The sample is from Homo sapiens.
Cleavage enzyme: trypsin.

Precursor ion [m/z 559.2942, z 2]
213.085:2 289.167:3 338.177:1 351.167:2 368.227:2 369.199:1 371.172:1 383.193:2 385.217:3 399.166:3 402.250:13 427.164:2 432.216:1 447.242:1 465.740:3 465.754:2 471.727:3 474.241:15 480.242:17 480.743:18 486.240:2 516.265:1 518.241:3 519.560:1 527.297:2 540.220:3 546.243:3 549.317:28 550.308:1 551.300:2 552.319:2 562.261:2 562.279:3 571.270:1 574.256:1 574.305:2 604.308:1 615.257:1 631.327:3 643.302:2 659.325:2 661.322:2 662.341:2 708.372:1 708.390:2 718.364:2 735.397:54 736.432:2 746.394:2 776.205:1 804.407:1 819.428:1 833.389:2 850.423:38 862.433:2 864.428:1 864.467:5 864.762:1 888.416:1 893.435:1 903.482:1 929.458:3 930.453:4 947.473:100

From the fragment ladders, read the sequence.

Neutral mass 1116.574 Da (precursor m/z 559.2942, 2+).

y ladder from the C-terminus, baseline water + proton = 19.018:
y2 289.167: +270.149 = maybe N + R; order not shown
y3 402.250: +113.083 = L/I
y4 549.317: +147.067 = F
y5 735.397: +186.080 = W
y6 850.423: +115.026 = D
y7 947.473: +97.050 = P
Gap between the last y ion and the whole peptide (MH+): 170.11 = L/I with the terminal +57.02

That gives [Carbamidomethyl]-LPDWFL(270.149 Da); these steps do not settle the rest. Leu and Ile weigh the same, so both are written L.

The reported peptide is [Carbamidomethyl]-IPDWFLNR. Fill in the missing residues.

270.149 = NR (calculated 270.144)
The peptide's calculated mass is 1116.572 Da.

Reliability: probable
Interpreted peaks: y2 = 289.167; y3 = 402.250; y4 = 549.317; y5 = 735.397; y6 = 850.423; y7 = 947.473; y7^2 = 474.241; b3 = 383.193; y3-NH3 = 385.217; y5-NH3 = 718.364; y6-NH3 = 833.389; y7-H2O = 929.458; y7-NH3 = 930.453; internal-PDW = 399.166; internal-WFL = 447.242; internal-PDWFL = 659.325